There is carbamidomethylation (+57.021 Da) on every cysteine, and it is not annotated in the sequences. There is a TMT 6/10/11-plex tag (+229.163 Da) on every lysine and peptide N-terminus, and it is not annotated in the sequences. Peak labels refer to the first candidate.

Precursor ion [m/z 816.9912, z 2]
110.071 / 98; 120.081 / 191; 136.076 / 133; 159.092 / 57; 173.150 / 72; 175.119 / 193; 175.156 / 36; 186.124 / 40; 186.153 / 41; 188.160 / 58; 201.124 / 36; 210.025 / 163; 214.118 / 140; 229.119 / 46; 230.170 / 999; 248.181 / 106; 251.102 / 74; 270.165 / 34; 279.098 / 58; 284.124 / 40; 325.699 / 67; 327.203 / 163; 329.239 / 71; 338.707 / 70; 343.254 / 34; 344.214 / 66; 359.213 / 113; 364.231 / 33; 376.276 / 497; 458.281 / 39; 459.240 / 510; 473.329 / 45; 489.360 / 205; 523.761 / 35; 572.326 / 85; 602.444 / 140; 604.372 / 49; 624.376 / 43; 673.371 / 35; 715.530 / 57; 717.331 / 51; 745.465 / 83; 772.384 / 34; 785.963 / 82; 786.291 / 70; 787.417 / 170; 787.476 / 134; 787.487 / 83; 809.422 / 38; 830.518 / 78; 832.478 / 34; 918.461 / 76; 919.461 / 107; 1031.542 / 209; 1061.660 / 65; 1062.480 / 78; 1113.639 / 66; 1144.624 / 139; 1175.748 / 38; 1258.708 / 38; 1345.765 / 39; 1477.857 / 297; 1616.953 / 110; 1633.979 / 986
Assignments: y1 at 376.276; y2 at 489.360; y3 at 602.444; y4 at 715.530; y7 at 1061.660; b1 at 344.214; b2 at 459.240; b3 at 572.326; b4 at 673.371; b5 at 787.417; b6 at 918.461; b7 at 1031.542; b8 at 1144.624; intact tag at 230.170
Match: NDITNMLLLK
Match probability: 99%
Precursor mass error: -0.5 ppm | Bond coverage: 9 of 9 | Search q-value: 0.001 | Measured neutral mass: 1631.968 Da | Peptide ends: one end was not made by the enzyme | Order not shown by the fragments: none

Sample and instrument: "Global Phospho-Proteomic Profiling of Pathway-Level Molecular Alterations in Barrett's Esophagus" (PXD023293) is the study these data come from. The material is from Homo sapiens. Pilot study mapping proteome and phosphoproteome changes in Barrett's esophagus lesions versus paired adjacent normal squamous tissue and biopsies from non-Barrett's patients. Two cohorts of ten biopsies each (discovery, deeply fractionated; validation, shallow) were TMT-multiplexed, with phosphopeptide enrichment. The sample: material: esophageal biopsy; multiplexed: Barrett's esophagus, paired adjacent normal and non-Barrett's control biopsies. Digestion protease: trypsin. The data come from Q Exactive HF-X. The software merged each recognised isotope cluster into one peak at charge 1.